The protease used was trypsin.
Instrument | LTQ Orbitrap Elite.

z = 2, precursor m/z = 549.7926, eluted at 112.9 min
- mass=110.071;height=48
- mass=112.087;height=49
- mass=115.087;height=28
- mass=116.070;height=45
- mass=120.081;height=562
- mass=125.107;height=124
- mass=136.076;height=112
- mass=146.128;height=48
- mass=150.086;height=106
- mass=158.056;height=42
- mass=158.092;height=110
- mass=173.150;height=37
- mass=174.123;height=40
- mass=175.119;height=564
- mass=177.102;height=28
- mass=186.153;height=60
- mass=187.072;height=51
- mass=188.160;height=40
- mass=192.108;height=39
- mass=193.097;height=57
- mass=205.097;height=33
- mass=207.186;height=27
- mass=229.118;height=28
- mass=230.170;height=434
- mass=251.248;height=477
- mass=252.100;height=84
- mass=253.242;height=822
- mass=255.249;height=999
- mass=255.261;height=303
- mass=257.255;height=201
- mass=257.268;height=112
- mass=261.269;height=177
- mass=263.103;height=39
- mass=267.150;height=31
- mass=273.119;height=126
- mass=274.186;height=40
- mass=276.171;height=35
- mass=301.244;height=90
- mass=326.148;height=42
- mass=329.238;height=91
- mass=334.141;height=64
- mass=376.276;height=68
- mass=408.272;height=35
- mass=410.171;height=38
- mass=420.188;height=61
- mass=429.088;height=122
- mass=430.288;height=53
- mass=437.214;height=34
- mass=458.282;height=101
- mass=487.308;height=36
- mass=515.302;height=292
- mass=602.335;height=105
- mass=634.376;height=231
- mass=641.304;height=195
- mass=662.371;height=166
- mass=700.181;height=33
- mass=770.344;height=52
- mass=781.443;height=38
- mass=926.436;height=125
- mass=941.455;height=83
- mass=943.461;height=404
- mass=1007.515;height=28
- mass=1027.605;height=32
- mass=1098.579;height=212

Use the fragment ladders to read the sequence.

The precursor, m/z 549.7926 with charge state 2+, has neutral mass 1097.571 Da.

y series from the C-terminal end, starting value H2O + H+ (19.018):
y1 175.119: +156.101 = R
y3 437.214: +262.095 = tentatively D + F, or M + M, order unknown
y5 641.304: +204.090 = tentatively F + G, order unknown
y6 770.344: +129.040 = E
Gap between the last y ion and the whole peptide (MH+): 328.23 = V with the terminal +229.16

From a start of one proton (1.007), the b ions read from the N-terminal end:
b1 329.238: +328.231 = V with the terminal +229.16
b2 458.282: +129.044 = E
b3 515.302: +57.020 = G
b4 662.371: +147.069 = F
From the last b ion to the whole peptide (MH+ - H2O): 418.20 = an open gap

Sequence with mass gaps: (tmt)-VEGF<262.095>R.

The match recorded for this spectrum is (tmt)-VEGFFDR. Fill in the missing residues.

FD accounts for the 262.095 gap (calc. 262.095).
Calculated mass 1097.571 Da; observed 1097.571 Da.

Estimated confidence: 95%
Fragment matches: 112.087 is R-17 immonium | 120.081 is F immonium | 158.092 is y1-17 | 175.119 is y1 | 230.170 is tag ion | 273.119 is y2-17 | 301.244 is a1 | 329.238 is b1 | 334.141 is int(EGF) | 410.171 is int(FFD) | 420.188 is y3-17 | 430.288 is a2 | 437.214 is y3 | 458.282 is b2 | 487.308 is a3 | 515.302 is b3 | 634.376 is a4 | 641.304 is y5 | 662.371 is b4 | 770.344 is y6 | 1098.579 is precursor